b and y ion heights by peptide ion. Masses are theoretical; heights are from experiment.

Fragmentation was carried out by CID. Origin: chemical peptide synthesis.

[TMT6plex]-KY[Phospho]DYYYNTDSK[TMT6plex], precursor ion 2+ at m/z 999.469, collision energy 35
* 716.32 -> 100 <b3>
* 463.31 -> 96 <y2>
* 1282.62 -> 71 <y8>
* 956.49 -> 53 <y6>
* 1535.63 -> 50 <b9>
* 793.43 -> 20 <y5>
* 1042.45 -> 18 <b5>
* 1119.55 -> 16 <y7>
* 1205.51 -> 16 <b6>
* 376.28 -> 12 <y1>
* 679.38 -> 12 <y4>
* 879.39 -> 11 <b4>
* 1319.55 -> 9 <b7>
* 578.33 -> 8 <y3>
* 601.29 -> 7 <b2>
* 1397.64 -> 6 <y9>
* 521.73 -> 4 <b5^2+>
* 560.28 -> 4 <y7^2+>
* 710.80 -> 4 <b8^2+>
* 1420.60 -> 4 <b8>
* 603.26 -> 3 <b6^2+>
* 699.32 -> 3 <y9^2+>
* 1640.67 -> 3 <y10>
* 811.83 -> 2 <b10^2+>
* 1622.66 -> 2 <b10>
* 768.32 -> 1 <b9^2+>

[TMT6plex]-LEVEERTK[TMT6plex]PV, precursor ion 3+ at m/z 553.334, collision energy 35
* 479.80 -> 100 <y6^2+>
* 700.41 -> 41 <b4>
* 593.85 -> 12 <y8^2+>
* 415.28 -> 11 <y5^2+>
* 472.30 -> 11 <b2>
* 493.28 -> 5 <b6^2+>
* 571.37 -> 5 <b3>
* 673.44 -> 5 <y4>
* 658.37 -> 4 <y9^2+>
* 829.55 -> 4 <y5>
* 215.14 -> 3 <y2>
* 343.25 -> 2 <b1>
* 543.80 -> 2 <b7^2+>
* 572.40 -> 2 <y3>

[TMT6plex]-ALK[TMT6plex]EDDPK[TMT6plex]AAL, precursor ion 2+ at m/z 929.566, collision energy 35
* 1130.65 -> 100 <b6>
* 728.49 -> 95 <y5>
* 1015.62 -> 25 <b5>
* 843.51 -> 15 <y6>
* 864.02 -> 15 <b10^2+>
* 828.50 -> 11 <b9^2+>
* 792.98 -> 5 <b8^2+>
* 565.83 -> 4 <b6^2+>
* 900.59 -> 4 <b4>
* 771.55 -> 3 <b3>
* 779.47 -> 3 <y10^2+>
* 958.54 -> 2 <y7>
* 1087.58 -> 2 <y8>
* 508.31 -> 1 <b5^2+>
* 631.43 -> 1 <y4>
* 722.92 -> 1 <y9^2+>
* 1444.84 -> 1 <y9>

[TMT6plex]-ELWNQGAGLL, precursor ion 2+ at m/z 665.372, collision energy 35
* 1085.56 -> 100 <b8>
* 1028.54 -> 67 <b7>
* 900.48 -> 56 <b5>
* 430.27 -> 33 <y5>
* 658.38 -> 33 <b3>
* 772.42 -> 33 <b4>
* 302.21 -> 22 <y3>
* 558.32 -> 22 <y6>
* 672.37 -> 22 <y7>
* 472.30 -> 11 <b2>
* 957.50 -> 11 <b6>

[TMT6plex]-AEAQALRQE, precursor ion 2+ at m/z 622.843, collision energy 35
* 485.29 -> 100 <b7^2+>
* 815.44 -> 40 <y7>
* 700.38 -> 38 <b5>
* 549.32 -> 33 <b8^2+>
* 430.25 -> 29 <b2>
* 813.47 -> 28 <b6>
* 629.35 -> 16 <b4>
* 944.48 -> 16 <y8>
* 501.29 -> 15 <b3>
* 545.30 -> 15 <y4>
* 301.21 -> 11 <b1>
* 616.34 -> 11 <y5>
* 273.16 -> 9 <y4^2+>
* 432.22 -> 8 <y3>
* 744.40 -> 7 <y6>
* 969.57 -> 5 <b7>
* 276.12 -> 3 <y2>
* 472.74 -> 3 <y8^2+>
* 372.70 -> 2 <y6^2+>

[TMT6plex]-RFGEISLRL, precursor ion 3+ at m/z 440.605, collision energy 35
* 488.32 -> 100 <y4>
* 360.21 -> 67 <b4^2+>
* 460.26 -> 50 <b6^2+>
* 516.81 -> 50 <b7^2+>
* 601.40 -> 50 <y5>

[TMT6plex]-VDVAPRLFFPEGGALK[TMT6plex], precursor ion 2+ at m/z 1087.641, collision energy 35
* 866.01 -> 100 <y14^2+>
* 900.54 -> 21 <y7>
* 674.44 -> 17 <y5>
* 780.96 -> 13 <y12^2+>
* 444.27 -> 12 <b2>
* 1500.84 -> 12 <b11>
* 376.28 -> 11 <y1>
* 1047.60 -> 9 <y8>
* 1274.75 -> 9 <b9>
* 816.48 -> 8 <y13^2+>
* 1799.01 -> 8 <b15>
* 1731.02 -> 7 <y14>
* 614.37 -> 6 <b4>
* 843.46 -> 6 <b14^2+>
* 867.52 -> 6 <b6>
* 1560.91 -> 6 <y12>
* 923.52 -> 5 <y15^2+>
* 489.36 -> 4 <y2>
* 543.33 -> 4 <b3>
* 1194.67 -> 4 <y9>
* 1307.76 -> 4 <y10>
* 1631.95 -> 4 <y13>
* 617.42 -> 3 <y4>
* 900.01 -> 3 <b15^2+>
* 1127.68 -> 3 <b8>
* 1463.86 -> 3 <y11>
* 1846.04 -> 3 <y15>
* 711.42 -> 2 <b5>
* 750.92 -> 2 <b11^2+>
* 803.48 -> 2 <y6>
* 807.95 -> 2 <b13^2+>
* 980.61 -> 2 <b7>
* 1614.88 -> 2 <b13>
* 1685.92 -> 2 <b14>
* 329.24 -> 1 <b1>
* 560.40 -> 1 <y3>
* 779.43 -> 1 <b12^2+>
* 1557.86 -> 1 <b12>